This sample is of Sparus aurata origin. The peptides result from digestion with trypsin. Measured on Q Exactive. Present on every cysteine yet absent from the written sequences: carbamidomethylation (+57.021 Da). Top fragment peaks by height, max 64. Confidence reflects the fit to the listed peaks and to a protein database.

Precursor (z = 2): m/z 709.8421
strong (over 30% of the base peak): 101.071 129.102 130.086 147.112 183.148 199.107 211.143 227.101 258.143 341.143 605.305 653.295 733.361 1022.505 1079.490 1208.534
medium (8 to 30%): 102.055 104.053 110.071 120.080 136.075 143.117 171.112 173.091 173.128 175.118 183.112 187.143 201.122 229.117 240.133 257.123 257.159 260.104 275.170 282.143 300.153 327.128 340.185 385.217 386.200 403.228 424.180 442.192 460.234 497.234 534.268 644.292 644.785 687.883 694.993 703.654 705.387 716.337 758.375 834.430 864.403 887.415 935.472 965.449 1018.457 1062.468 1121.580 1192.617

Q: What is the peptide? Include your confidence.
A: LPENTMQAMQQK (prob. 99%)

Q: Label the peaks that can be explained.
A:
mz,ion
129.10,y1-H2O
147.11,y1
653.30,y11 2+
227.10,int(PE)
1079.49,y9
183.15,a2
199.11,int(PE-CO)
211.14,b2
341.14,int(PEN)
258.14,y2-NH3
605.31,y5
1208.53,y10
130.09,y1-NH3
101.07,Q immonium
733.36,y6
534.27,y4
275.17,y2
104.05,M immonium
864.40,y7
644.79,y11-NH3 2+
965.45,y8
385.22,y3-H2O
386.20,y3-NH3
102.06,E immonium
257.16,y2-H2O
644.29,y11-H2O 2+
442.19,int(PENT)
716.34,y6-NH3
403.23,y3
340.19,b3
1062.47,y9-NH3
260.10,int(MQ)
257.12,int(QQ)

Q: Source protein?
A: Actinin, alpha 1 (ACTN1, A0A671YBY3), residues 301 to 312.